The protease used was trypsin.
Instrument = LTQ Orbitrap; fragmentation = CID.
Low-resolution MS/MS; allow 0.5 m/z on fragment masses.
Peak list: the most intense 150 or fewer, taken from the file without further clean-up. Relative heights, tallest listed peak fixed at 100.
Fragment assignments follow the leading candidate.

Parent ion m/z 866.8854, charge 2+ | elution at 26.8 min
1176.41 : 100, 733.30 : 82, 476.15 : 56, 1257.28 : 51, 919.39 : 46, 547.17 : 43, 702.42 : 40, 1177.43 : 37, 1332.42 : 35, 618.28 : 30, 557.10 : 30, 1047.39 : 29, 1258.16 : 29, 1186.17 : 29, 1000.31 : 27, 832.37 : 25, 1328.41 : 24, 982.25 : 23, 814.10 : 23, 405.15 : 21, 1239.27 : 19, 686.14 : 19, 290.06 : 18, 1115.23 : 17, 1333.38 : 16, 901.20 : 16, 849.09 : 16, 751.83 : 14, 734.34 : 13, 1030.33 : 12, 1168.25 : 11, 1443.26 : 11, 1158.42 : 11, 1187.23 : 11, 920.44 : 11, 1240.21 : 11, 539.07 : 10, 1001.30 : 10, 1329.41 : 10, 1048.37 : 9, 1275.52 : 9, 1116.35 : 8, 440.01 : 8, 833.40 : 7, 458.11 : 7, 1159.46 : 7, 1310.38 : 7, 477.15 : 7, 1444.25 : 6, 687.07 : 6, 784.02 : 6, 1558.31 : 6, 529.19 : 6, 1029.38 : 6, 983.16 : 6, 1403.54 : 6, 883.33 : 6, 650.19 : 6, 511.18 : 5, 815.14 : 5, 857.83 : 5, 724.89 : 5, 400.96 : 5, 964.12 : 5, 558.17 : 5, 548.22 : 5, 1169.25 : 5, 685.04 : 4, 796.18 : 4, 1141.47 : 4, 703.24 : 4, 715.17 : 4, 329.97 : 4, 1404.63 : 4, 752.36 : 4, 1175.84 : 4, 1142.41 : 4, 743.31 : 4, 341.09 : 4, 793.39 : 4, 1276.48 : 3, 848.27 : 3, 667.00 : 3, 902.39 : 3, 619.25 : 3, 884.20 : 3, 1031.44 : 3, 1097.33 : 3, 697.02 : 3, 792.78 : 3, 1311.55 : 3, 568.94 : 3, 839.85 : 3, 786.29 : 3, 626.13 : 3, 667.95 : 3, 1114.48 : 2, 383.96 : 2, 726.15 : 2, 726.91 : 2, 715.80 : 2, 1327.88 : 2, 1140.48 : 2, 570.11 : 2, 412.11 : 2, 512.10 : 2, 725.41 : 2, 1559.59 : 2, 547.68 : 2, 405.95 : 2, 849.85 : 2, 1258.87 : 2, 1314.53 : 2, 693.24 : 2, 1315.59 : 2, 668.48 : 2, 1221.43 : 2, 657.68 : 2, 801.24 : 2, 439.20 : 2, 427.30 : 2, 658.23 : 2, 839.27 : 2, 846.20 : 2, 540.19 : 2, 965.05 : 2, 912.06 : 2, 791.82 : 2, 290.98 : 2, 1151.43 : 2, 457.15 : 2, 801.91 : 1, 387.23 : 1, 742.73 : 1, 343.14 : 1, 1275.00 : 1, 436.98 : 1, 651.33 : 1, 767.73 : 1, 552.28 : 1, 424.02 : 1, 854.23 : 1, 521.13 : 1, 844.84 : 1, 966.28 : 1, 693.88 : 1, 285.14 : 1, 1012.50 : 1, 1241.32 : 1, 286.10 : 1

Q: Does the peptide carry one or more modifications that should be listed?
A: Nope.

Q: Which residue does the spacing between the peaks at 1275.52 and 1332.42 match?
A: A residue mass of 57.02, that of glycine (G), matches the observed gap of 56.90.

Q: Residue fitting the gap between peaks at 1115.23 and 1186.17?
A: With a residue mass of 71.04, alanine (A) matches the gap of 70.94.

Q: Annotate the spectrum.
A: y2 290.06, y3 405.15, y4 476.15, y5 547.17, y6 618.28, y7 733.30, y8 832.37, y9 919.39, y10 1047.39, y11 1176.41, y12 1275.52, y13 1332.42, y14 1403.54, y14^2 702.42, y15^2 751.83, b3 329.97, b4 400.96, b6 557.10, b7 686.14, b8 814.10, b9 901.20, b10 1000.31, b11 1115.23, b12 1186.17, b13 1257.28, b14 1328.41, y7-H2O 715.17, y10-H2O 1029.38, y10-NH3 1030.33, b5-H2O 440.01, b6-H2O 539.07, b8-H2O 796.18, b9-H2O 883.33, b10-H2O 982.25, b11-H2O 1097.33, y11-H2O or a12 1158.42, y4 13C 477.15, b6-H2O 13C 540.19, b6 13C 558.17, y6 13C 619.25, b7 13C 687.07, y7 13C 734.34, b8 13C 815.14, y8 13C 833.40, y9 13C 920.44, b10-H2O 13C 983.16, b10 13C 1001.30, y10-NH3 13C 1031.44, y10 13C 1048.37, b11 13C 1116.35, y11 13C 1177.43, b12 13C 1187.23, b13 13C 1258.16, y12 13C 1276.48, b14 13C 1329.41, y13 13C 1333.38, y14 13C 1404.63

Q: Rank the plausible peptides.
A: DDVAGVEQSVDAAADDR
ID confidence: 0.99

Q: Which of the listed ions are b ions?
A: b3, b4, b6, b7, b8, b9, b10, b11, b12, b13 and b14.

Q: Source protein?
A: Probable coiled coil protein (VNG_0849C, Q9HR60, Halobacterium salinarum), residues 348 to 364.